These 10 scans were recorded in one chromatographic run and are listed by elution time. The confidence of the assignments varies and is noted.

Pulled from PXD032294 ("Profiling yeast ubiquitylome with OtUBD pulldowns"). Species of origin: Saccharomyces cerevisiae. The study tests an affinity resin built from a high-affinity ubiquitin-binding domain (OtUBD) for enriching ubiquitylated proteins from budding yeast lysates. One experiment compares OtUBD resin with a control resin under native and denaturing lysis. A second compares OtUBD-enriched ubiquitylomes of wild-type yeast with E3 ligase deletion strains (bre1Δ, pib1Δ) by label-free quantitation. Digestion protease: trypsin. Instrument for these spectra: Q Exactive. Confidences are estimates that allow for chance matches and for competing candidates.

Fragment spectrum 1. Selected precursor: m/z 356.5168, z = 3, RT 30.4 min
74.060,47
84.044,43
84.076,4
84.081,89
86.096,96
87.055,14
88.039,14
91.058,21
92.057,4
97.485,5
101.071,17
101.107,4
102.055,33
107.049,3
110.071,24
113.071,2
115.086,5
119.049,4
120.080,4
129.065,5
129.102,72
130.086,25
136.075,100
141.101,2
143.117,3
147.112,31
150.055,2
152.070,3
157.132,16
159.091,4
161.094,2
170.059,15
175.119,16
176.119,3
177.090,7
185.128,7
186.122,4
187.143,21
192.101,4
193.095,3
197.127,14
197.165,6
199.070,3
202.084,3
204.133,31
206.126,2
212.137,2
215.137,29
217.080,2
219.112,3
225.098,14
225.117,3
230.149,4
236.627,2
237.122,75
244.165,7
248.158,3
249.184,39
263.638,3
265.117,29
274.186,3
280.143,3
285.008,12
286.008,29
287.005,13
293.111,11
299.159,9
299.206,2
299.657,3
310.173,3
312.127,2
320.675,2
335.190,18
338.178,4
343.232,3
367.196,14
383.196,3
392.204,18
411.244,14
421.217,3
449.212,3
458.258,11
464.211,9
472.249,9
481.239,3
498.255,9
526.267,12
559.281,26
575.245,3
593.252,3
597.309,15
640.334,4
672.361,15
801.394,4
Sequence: KTLDENYGK
How sure: 0.99
Competing matches: none
Annotated peaks: {"136.075": "Imm-Y", "86.096": "Imm-L/I", "84.081": "Imm-K-NH3", "129.102": "y1-H2O", "74.060": "y1^2", "84.044": "Imm-E-H2O", "102.055": "Imm-E", "147.112": "y1", "204.133": "y2", "130.086": "y1-NH3", "88.039": "Imm-D", "87.055": "Imm-N", "367.196": "y3", "458.258": "b4", "464.211": "y4-NH3", "101.107": "a1", "230.149": "b2", "186.122": "y2-H2O", "481.239": "y4", "343.232": "b3", "593.252": "y5-NH3", "212.137": "b2-H2O"}

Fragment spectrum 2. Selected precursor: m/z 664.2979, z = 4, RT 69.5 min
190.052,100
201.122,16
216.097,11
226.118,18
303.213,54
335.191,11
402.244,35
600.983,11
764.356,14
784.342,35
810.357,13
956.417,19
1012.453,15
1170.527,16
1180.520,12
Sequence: (+42.01)-M(+15.99)ESQQLSQHPHISHGSAC(+45.99)ASVTSK
How sure: 0.60
Competing matches: none
Annotated peaks: {"190.052": "b1", "956.417": "y10", "201.122": "internal LS", "764.356": "y15^2", "1180.520": "y12", "335.191": "y3", "216.097": "internal SQ"}

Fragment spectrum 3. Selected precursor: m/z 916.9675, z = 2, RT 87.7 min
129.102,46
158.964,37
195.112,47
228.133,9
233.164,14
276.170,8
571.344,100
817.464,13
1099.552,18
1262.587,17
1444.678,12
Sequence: IFKDTEGNELDPEVVK
How sure: 0.60
Competing matches: none
Annotated peaks: {"571.344": "y5", "129.102": "y1-H2O", "1099.552": "y10", "1262.587": "b11", "233.164": "a2", "1444.678": "y13", "276.170": "internal FK"}

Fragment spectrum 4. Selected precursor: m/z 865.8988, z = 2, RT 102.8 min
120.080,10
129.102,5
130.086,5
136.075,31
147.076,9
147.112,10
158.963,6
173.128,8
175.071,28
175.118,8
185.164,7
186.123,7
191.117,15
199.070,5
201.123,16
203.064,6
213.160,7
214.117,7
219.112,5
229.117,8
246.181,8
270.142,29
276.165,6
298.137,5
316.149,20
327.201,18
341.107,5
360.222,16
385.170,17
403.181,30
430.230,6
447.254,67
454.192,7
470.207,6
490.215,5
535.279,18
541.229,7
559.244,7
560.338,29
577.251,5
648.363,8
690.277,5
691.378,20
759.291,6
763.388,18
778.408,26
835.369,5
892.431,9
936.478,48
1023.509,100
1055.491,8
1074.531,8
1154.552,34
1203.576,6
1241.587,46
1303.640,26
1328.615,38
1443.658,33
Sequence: SSLDSSMSASSMISNVK
How sure: 0.99
Competing matches: none
Annotated peaks: {"1023.509": "y10", "447.254": "y4", "936.478": "y9", "1241.587": "y12", "1328.615": "y13", "1154.552": "y11", "403.181": "b4", "560.338": "y5", "270.142": "b3-H2O", "175.071": "b2", "778.408": "y7", "691.378": "y6", "316.149": "internal SLD", "385.170": "b4-H2O", "201.123": "internal SL", "360.222": "y3", "147.112": "y1", "147.076": "a2", "246.181": "y2", "173.128": "internal SL-CO", "229.117": "internal LD", "186.123": "internal NV-CO", "214.117": "internal NV", "203.064": "internal DS", "430.230": "y4-NH3", "490.215": "b5", "298.137": "internal SLD-H2O", "690.277": "b7-H2O", "129.102": "y1-H2O", "130.086": "y1-NH3"}

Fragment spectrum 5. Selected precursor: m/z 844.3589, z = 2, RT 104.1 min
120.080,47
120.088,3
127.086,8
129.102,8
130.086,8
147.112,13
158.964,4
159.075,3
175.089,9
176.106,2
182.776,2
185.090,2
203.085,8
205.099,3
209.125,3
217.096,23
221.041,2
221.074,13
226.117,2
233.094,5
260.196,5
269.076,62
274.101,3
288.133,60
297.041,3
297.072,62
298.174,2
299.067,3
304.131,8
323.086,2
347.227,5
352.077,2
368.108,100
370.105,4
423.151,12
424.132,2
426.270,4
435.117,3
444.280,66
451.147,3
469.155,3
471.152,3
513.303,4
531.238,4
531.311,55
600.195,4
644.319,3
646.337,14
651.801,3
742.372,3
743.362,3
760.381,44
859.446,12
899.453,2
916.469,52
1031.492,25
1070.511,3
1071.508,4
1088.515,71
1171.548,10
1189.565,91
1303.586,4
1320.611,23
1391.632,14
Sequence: FC(+45.99)AMTGDGVNDSPSLK
How sure: 0.99
Competing matches: none
Annotated peaks: {"368.108": "b3", "1189.565": "y12", "1088.515": "y11", "444.280": "y4", "297.072": "b2", "269.076": "a2", "531.311": "y5", "916.469": "y9", "120.080": "Imm-F", "760.381": "y7", "1031.492": "y10", "1320.611": "y13", "1391.632": "y14", "646.337": "y6", "147.112": "y1", "859.446": "y8", "1171.548": "y12-H2O", "175.089": "internal AM-CO", "304.131": "internal AMT", "130.086": "y1-NH3", "129.102": "y1-H2O", "203.085": "internal AM", "233.094": "internal MT", "347.227": "y3", "260.196": "y2", "426.270": "y4-H2O", "1071.508": "y11-H2O isotope", "600.195": "b5", "1303.586": "y13-NH3", "513.303": "y5-H2O", "651.801": "y13-H2O^2", "274.101": "internal TGD", "742.372": "y7-H2O", "1070.511": "y11-H2O", "205.099": "internal MT-CO", "159.075": "internal TG", "221.041": "internal C(+45.99)A", "352.077": "internal C(+45.99)AM", "298.174": "internal PSL", "185.090": "internal SP"}

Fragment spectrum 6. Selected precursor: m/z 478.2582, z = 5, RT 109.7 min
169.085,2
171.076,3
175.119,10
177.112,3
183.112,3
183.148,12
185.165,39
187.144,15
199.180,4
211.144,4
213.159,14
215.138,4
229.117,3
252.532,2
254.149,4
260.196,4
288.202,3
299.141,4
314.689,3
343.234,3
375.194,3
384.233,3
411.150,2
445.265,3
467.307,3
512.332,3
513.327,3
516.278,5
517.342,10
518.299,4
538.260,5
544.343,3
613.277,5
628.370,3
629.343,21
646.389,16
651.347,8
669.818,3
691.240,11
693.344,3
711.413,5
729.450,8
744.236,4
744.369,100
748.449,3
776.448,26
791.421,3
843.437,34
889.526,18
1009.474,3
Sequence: VYRPLFIVEDDESLGHKELK
How sure: 0.90
Competing matches: none
Annotated peaks: {"776.448": "b6", "889.526": "b7", "517.342": "y4", "711.413": "y6", "260.196": "y2", "748.449": "a6", "445.265": "b7^2"}

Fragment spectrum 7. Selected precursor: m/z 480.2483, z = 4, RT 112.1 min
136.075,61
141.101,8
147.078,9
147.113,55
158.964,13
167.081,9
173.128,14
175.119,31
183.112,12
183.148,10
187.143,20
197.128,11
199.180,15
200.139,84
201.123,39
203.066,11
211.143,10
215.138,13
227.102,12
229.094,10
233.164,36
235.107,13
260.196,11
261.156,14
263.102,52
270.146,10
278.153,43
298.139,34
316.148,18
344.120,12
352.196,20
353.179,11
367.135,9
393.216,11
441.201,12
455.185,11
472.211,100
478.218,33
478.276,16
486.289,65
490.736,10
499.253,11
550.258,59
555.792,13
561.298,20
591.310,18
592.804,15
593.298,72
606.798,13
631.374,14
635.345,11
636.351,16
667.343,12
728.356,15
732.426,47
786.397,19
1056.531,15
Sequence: KNNDIQDRDLIDSLMK
How sure: 0.99
Competing matches: none
Annotated peaks: {"472.211": "b4", "593.298": "y5", "550.258": "b9^2", "147.113": "y1", "278.153": "y2", "298.139": "internal IDS-H2O", "316.148": "internal IDS", "478.276": "y4", "606.798": "b10^2", "667.343": "y11^2", "344.120": "internal NND", "455.185": "b4-NH3"}

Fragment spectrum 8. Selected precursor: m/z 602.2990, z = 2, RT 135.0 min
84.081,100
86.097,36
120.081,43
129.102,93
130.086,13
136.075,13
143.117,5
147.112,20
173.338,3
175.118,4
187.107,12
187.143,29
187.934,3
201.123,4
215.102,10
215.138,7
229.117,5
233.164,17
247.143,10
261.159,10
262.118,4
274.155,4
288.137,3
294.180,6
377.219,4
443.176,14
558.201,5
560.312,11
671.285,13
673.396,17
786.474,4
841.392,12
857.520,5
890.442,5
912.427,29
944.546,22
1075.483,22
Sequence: KYAGILDC(+45.99)FK
How sure: 0.99
Competing matches: none
Annotated peaks: {"84.081": "Imm-K-NH3", "129.102": "y1-H2O", "120.081": "Imm-F", "86.097": "Imm-L/I", "912.427": "y8", "1075.483": "y9", "147.112": "y1", "443.176": "y3", "136.075": "Imm-Y", "130.086": "y1-NH3", "671.285": "y5", "841.392": "y7", "294.180": "y2", "558.201": "y4", "274.155": "b2-H2O"}

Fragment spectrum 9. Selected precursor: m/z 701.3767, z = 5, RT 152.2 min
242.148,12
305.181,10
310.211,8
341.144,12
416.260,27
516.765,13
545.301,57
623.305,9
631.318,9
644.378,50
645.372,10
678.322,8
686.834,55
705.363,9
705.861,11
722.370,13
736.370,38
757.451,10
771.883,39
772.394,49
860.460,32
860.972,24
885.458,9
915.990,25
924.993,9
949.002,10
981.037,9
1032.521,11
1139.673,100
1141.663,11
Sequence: SKRPWTEFPDQVAIQLNDTHPTLAIVELQR
How sure: 0.90
Competing matches: none
Annotated peaks: {"1139.673": "y10", "545.301": "y4", "686.834": "b11^2", "644.378": "y5", "771.883": "b13^2", "736.370": "b12^2", "860.460": "y15^2", "416.260": "y3", "915.990": "y16-NH3^2", "516.765": "b8^2", "341.144": "internal PDQ", "242.148": "internal IQ", "1032.521": "b8", "949.002": "b16^2", "757.451": "y6", "981.037": "y17^2", "885.458": "b7", "678.322": "b11-NH3^2"}

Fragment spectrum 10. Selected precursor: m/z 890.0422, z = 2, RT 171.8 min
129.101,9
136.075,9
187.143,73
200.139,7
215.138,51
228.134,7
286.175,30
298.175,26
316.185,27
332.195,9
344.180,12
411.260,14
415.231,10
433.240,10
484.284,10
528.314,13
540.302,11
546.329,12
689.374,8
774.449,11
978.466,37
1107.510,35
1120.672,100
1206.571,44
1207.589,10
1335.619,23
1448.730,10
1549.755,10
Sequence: TLAFLIPAIELLHSLK
How sure: 0.90
Competing matches: none
Annotated peaks: {"1120.672": "y10", "187.143": "a2", "215.138": "b2", "286.175": "b3", "528.314": "b5-H2O", "546.329": "b5", "774.449": "y14-NH3^2", "433.240": "b4", "415.231": "b4-H2O", "484.284": "y4", "332.195": "internal LAF", "129.101": "y1-H2O"}